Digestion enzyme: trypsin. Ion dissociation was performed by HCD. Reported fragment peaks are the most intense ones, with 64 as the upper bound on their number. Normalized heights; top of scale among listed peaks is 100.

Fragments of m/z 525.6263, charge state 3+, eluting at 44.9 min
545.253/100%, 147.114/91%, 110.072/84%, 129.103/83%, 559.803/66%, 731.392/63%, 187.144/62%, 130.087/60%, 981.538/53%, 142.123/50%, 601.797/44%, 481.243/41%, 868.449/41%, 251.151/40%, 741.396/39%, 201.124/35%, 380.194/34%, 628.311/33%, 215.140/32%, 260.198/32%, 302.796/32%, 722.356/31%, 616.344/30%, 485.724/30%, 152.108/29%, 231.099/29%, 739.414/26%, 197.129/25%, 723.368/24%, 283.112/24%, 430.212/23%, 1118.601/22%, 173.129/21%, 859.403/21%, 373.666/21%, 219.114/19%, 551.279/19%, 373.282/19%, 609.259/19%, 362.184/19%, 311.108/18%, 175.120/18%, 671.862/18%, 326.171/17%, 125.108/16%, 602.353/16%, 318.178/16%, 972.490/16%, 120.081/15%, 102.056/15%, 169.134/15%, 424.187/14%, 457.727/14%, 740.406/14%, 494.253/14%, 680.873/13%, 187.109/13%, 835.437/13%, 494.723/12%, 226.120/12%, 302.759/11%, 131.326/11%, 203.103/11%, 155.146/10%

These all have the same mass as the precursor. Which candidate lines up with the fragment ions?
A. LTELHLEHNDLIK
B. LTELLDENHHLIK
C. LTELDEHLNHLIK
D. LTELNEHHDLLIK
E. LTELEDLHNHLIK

A, which is LTELHLEHNDLIK. Matched b and y ions per candidate: 15 for A, 11 for B, 11 for C, 12 for D and 11 for E.

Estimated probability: 99%
What each peak is:
102.06  imm. E
110.07  imm. H
129.10  y1-18
130.09  y1-17
147.11  y1
187.14  y3^2
197.13  b2-18
203.10  internal TE-28
215.14  b2
231.10  internal TE
251.15  internal LH
260.20  y2
326.17  b3-18
362.18  internal ELH-18
373.28  y3
380.19  internal ELH
559.80  y9^2
601.80  b10^2
602.35  y5
616.34  y10^2
671.86  y11-18^2
680.87  y11^2
731.39  y12^2
739.41  y6
868.45  y7
981.54  y8
1118.60  y9
Further peaks fit a co-eluting peptide: M(+15.99)YLFYGNK, charge 2, m/z 526.25; its peaks: b2 311.11, y3 318.18, y4 481.24, y5 628.31, y6 741.40